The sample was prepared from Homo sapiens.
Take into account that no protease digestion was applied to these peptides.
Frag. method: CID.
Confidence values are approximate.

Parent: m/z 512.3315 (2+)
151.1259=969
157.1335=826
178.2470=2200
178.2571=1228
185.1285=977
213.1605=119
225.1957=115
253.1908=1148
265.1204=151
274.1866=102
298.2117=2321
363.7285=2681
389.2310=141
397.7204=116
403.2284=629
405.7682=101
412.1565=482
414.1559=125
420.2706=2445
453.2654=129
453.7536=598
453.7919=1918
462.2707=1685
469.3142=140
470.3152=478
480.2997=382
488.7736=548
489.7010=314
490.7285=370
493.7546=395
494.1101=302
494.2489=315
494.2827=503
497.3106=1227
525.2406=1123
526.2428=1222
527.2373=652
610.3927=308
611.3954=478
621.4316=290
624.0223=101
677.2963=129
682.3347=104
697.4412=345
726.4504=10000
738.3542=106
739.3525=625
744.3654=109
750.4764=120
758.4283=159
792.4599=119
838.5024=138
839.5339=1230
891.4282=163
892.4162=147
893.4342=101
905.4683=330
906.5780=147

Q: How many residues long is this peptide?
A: 9 amino acid residues.

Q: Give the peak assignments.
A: 157.1335 -> a2+; 185.1285 -> b2+; 274.1866 -> y2+; 298.2117 -> b3+; 363.7285 -> y6++; 403.2284 -> y3+; 420.2706 -> y7++; 453.7919 -> b8++; 621.4316 -> b6+; 726.4504 -> y6+; 750.4764 -> b7+; 839.5339 -> y7+; 906.5780 -> b8+

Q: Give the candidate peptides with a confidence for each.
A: ALLPLLERV
Certainty: 99%

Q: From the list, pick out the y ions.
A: y2, y3, y6 and y7.

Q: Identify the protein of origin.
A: Neurobeachin-like protein 2 (NBEAL2, Q6ZNJ1), residues 894 to 902.

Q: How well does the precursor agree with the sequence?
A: Theoretical m/z = 512.3317, thus error = -0.4 ppm.

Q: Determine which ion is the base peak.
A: m/z 726.4504 corresponds to y6+, i.e. the last 6 residues (PLLERV), charge 1+.